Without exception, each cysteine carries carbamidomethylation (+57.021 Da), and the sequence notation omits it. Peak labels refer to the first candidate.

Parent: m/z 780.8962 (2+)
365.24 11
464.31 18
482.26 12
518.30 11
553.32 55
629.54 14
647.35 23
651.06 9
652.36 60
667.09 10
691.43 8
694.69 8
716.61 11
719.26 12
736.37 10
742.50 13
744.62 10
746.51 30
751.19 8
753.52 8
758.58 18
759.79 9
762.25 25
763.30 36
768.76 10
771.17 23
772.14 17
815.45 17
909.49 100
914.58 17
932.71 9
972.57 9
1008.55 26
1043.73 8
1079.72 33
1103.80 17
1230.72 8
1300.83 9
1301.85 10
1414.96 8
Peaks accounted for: b4-H2O 365.24; b5-H2O 464.31; b5 482.26; y4 518.30; b6 553.32; y5 647.35; b7 652.36; y13-H2O^2 716.61; y6 746.51; b8 815.45; y7 909.49; b9 914.58; y8 1008.55; b10 1043.73; y9 1079.72
Possible peptides:
#1 [-17.0265]-QIGTVAVYVEDQQK (prob. 99%)
Chemical formula: C69H109N17O24
Theoretical neutral mass: 1559.7831 Da
Share of listed intensity explained: 58%
Bonds covered: 6 of 13
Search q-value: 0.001
Protein match: Uncharacterized protein YetH (yetH, O31535)
Observed mass: 1559.778 Da

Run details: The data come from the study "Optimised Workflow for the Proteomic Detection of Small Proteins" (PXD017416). The origin of the sample is Bacillus subtilis subsp. subtilis str. 168. The sample: strain: 168 trp+; material: cells (intracellular proteins); extract: Lys-C digest; method: LTQ Orbitrap Elite, CID. Fragmentation was carried out by CID. Fragment masses are of low resolution, good to about 0.5 m/z.